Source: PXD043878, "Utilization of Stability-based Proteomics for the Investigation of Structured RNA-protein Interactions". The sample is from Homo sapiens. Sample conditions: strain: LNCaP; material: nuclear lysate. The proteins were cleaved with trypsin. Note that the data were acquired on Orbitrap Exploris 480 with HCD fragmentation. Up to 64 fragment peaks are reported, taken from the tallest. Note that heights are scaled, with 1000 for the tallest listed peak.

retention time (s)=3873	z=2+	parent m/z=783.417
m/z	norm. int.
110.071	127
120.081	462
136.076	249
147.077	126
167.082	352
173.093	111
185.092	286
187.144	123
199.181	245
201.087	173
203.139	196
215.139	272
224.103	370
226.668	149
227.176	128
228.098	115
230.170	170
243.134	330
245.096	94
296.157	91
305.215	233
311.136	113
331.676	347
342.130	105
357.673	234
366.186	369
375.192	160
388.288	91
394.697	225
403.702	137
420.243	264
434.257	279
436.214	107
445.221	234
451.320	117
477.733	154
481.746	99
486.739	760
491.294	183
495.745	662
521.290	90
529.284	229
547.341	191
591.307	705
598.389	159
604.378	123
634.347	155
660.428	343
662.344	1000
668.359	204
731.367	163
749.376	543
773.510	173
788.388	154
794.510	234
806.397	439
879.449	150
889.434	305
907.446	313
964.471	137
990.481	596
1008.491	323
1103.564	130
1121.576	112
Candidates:
* [TMTpro]-DGNASGTTLLEAL	0.99
PTMs: a TMTpro tag on the N-terminus | Chemical formula: C60[13C]7H113N15[15N]2O25 | Order not fixed by the main ion series: G2-N3, L10-E11, A12-L13
Identified fragments: 203.139 y2 | 305.215 cleaved tag | 420.243 b1 | 591.307 b3 | 634.347 a4 | 662.344 b4 | 731.367 b5-H2O | 749.376 b5 | 788.388 b6-H2O | 806.397 b6 | 879.449 a7 | 889.434 b7-H2O | 907.446 b7 | 990.481 b8-H2O | 1008.491 b8 | 1103.564 b9-H2O | 1121.576 b9